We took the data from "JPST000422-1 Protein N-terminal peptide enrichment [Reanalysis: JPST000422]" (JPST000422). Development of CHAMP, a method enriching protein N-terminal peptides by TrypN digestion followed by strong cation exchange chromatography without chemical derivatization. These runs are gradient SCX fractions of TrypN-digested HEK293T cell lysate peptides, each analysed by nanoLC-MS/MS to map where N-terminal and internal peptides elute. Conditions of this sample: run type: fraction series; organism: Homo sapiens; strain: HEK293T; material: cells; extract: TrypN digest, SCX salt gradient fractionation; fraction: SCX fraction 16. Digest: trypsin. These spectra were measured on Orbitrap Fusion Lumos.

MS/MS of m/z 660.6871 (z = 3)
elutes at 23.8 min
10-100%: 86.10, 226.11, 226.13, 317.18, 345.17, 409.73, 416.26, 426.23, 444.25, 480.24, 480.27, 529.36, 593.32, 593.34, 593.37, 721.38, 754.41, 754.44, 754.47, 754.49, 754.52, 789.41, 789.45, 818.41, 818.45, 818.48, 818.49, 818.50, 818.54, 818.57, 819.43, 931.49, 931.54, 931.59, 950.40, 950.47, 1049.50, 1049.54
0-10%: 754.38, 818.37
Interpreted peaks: y4 480.24 | y5 593.34 | y6 721.38 | y7 818.45 | y7^2+ 409.73 | y8 931.54 | y15^2+ 818.41 | b4 345.17 | b5 444.25 | b10 950.40 | b11 1049.50 | y7-CH4SO 754.44 | y18-NH3^2+ 931.49 | b5-H2O 426.23 | Imm-L/I 86.10
Putative peptide: TSGVVTSC[+57.0215]TGVLPQLSM[+15.9949]VK - 0.90
Modified residues: carbamidomethylation on C8 and oxidation on M17 | Molecular formula: C83H146N22O29S2 | Monoisotopic mass: 1979.0067 Da | Error: +16.5 ppm | Share of listed intensity explained: 45% | Bonds covered: 8 of 18